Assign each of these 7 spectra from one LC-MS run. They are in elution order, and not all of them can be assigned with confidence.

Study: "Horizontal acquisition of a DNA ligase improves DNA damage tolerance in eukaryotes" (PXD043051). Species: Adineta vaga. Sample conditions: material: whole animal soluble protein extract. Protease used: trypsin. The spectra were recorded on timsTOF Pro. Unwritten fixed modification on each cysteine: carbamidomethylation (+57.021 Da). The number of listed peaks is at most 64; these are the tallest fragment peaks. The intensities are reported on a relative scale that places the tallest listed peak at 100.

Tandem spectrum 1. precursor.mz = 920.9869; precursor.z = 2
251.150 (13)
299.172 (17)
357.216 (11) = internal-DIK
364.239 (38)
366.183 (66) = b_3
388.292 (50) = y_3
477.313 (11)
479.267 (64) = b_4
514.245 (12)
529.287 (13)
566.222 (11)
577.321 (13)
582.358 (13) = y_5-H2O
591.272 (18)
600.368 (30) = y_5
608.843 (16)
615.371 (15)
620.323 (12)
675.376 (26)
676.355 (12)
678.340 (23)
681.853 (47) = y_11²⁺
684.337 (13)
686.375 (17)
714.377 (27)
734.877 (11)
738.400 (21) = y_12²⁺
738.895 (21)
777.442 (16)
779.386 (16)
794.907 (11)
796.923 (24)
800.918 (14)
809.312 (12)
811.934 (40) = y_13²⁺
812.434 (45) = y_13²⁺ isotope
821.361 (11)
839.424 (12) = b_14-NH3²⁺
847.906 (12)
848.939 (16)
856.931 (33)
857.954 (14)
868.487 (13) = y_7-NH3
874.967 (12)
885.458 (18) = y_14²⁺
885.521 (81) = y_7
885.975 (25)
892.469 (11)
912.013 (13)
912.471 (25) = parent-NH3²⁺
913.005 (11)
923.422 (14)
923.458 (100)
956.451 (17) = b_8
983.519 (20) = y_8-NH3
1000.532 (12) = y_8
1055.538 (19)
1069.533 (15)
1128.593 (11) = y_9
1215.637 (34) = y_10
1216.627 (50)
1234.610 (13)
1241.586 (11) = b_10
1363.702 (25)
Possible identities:
* AFFLFSQDERPDIKK	99%

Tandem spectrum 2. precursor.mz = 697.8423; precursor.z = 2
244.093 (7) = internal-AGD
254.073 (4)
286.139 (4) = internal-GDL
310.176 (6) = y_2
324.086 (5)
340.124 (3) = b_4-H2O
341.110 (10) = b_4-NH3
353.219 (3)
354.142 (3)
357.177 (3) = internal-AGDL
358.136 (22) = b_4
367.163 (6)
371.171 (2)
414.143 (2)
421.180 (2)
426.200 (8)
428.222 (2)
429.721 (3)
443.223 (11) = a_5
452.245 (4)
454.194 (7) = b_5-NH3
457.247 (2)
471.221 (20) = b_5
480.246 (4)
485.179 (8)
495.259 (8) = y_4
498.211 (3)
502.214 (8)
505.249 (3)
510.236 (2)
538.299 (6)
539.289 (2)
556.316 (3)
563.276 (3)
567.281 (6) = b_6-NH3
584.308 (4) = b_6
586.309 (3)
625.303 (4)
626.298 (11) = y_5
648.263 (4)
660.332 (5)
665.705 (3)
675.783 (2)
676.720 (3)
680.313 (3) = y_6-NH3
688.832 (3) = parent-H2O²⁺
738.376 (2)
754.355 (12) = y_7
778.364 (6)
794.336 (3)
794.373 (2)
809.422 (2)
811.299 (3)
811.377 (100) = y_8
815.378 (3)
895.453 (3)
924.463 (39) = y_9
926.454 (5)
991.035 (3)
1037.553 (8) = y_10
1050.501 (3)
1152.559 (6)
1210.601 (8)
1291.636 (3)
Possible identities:
* NAGDLIGGAMNAYK	99%

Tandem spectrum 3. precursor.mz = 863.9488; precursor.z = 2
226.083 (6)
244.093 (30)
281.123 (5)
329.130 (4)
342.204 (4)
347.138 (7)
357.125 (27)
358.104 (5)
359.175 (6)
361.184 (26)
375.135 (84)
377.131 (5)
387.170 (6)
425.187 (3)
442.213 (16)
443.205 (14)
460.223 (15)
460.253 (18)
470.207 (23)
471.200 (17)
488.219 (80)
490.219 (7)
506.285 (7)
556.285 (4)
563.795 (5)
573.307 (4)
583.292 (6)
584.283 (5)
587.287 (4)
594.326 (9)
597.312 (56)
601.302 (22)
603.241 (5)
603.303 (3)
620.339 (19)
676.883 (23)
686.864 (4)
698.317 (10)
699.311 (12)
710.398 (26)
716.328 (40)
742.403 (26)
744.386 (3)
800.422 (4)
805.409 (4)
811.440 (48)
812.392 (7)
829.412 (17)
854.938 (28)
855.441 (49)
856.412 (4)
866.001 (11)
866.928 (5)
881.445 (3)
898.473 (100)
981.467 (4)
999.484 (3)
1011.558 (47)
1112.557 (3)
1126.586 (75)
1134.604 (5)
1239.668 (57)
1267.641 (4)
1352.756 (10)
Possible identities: none found

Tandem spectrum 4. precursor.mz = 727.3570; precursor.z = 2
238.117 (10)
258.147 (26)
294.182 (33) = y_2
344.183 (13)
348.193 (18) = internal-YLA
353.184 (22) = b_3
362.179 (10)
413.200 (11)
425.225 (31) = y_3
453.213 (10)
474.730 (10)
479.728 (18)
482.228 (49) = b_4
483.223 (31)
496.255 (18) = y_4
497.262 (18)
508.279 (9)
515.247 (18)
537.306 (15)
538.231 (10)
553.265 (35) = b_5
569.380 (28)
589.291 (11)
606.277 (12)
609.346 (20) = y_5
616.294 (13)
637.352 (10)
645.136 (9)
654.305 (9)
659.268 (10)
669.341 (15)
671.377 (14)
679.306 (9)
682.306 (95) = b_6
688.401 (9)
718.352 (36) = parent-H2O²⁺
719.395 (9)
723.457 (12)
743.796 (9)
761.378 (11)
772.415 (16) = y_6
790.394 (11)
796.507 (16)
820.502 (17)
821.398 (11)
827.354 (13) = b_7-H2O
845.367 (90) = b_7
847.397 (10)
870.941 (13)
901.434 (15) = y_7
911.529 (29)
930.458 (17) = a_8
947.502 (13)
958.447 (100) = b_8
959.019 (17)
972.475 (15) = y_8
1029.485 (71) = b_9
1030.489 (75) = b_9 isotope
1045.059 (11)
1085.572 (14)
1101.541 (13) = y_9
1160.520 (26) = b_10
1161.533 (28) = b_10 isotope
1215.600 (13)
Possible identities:
* QE(-h2o)LEAEYLAMFK	85%

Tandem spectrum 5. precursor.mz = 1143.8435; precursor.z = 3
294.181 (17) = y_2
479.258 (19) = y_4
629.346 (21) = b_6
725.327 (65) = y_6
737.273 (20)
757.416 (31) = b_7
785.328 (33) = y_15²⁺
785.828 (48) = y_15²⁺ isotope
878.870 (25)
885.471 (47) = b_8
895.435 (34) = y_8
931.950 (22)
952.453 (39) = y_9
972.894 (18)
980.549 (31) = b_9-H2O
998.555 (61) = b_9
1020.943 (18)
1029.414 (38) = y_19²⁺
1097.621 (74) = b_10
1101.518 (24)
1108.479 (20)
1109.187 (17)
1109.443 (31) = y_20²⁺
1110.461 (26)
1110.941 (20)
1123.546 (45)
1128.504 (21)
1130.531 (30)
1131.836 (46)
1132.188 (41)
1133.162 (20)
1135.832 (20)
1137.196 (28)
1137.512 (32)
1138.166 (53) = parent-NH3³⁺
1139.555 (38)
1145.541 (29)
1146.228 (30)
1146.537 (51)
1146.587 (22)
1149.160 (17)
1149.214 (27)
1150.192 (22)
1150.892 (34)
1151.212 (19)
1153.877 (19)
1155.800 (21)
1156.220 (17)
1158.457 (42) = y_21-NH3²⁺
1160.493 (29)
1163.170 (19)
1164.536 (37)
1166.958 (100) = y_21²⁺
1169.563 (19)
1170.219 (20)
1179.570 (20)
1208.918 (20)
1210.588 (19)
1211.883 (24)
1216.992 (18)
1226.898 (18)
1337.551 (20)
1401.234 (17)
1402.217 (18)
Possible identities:
* LVSLSEQQLVDCSTNWGNNGCN(deam)GGLMDNAFK	45%
* LVSLSEQQLVDCSTNWGNN(deam)GCNGGLMDNAFK	25%
* LVSLSEQQLVDCSTNWGN(deam)NGCNGGLMDNAFK	10%
* LVSLSEQQLVDCSTN(deam)WGNNGCNGGLMDNAFK	5%
The doubt is over which residue is modified.

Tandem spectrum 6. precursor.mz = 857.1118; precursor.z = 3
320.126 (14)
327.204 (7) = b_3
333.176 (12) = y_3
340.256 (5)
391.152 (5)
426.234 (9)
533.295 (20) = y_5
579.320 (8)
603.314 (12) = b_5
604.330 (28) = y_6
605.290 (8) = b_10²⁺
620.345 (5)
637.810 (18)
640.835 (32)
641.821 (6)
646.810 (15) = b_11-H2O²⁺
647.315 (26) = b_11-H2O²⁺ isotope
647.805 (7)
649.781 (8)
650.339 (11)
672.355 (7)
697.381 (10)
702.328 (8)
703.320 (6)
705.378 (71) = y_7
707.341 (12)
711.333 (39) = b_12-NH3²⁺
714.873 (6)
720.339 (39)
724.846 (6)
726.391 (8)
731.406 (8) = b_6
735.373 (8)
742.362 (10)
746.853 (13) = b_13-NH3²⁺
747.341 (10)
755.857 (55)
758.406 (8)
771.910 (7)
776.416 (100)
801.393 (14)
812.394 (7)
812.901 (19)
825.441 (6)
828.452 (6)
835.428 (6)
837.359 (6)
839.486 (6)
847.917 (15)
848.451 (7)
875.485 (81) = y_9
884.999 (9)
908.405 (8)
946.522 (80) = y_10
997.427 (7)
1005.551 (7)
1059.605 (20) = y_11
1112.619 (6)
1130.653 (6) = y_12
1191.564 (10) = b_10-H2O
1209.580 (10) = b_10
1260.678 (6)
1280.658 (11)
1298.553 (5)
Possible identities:
* LVNFEKFDDTTQALAAVTATVEGK as its M+1 isotope	55%
* LVSFEKFDDTT(fo)QALAAVTATVEGK	10%
* LVSFEKFDDT(fo)TQALAAVTATVEGK	10%
* LVSFEK(fo)FDDTTQALAAVTATVEGK	5%

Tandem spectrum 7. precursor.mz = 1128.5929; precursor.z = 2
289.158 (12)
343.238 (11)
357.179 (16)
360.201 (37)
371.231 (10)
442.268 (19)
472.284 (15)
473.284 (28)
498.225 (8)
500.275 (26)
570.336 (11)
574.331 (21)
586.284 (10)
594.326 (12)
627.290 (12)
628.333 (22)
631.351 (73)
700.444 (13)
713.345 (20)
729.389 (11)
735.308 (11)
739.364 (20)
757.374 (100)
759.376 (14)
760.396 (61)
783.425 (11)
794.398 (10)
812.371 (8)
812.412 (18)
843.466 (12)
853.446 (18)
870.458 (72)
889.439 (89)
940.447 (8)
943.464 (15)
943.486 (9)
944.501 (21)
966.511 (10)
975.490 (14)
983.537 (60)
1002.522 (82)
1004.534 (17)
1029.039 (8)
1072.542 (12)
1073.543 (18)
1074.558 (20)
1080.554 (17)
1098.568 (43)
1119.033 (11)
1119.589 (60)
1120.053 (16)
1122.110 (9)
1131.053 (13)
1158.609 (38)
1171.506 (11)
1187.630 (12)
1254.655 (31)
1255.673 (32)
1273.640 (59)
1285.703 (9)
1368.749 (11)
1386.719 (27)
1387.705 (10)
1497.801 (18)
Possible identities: none found